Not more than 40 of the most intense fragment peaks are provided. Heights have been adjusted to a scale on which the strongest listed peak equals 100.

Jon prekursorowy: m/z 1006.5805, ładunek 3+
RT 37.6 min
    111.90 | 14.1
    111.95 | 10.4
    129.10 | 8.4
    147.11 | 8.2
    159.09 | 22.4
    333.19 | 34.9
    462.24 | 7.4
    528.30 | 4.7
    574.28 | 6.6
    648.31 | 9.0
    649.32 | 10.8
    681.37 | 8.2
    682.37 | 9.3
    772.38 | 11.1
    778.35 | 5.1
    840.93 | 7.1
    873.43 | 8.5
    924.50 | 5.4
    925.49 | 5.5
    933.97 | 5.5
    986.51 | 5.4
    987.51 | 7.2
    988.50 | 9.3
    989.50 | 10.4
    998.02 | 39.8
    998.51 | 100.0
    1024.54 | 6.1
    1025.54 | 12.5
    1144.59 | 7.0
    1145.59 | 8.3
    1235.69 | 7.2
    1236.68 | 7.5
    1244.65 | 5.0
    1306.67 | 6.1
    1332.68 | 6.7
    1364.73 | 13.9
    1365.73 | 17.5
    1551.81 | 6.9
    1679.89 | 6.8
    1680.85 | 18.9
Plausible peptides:
1) ISLDVLDKPATPGKLILVSAITPTPSGEGK (60%)
Measured neutral mass: 3016.720 Da
Annotated peaks: 129.10: y1-H2O | 147.11: y1 | 528.30: b5 | 574.28: y6 | 772.38: y8 | 873.43: y9 | 986.51: y10 | 1144.59: y12 | 1145.59: y12 isotope
Likely interfering peptide: QALRPDLETPIEWEWK [z=2] - 333.19: y2 | 462.24: y3 | 648.31: y4 | 681.37: b6 | 1024.54: b9

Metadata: The specimen is from Akkermansia muciniphila ATCC BAA-835. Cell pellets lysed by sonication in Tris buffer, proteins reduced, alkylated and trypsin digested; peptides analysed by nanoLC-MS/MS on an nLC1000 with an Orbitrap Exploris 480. Sample conditions: strain: MucT (ATCC BAA-835); material: cells; medium: basal medium; treatment: vehicle control; time: 12 h. Enzymatic digestion was performed using trypsin. The fragmentation method was HCD, and the measurements were made on Orbitrap Exploris 480.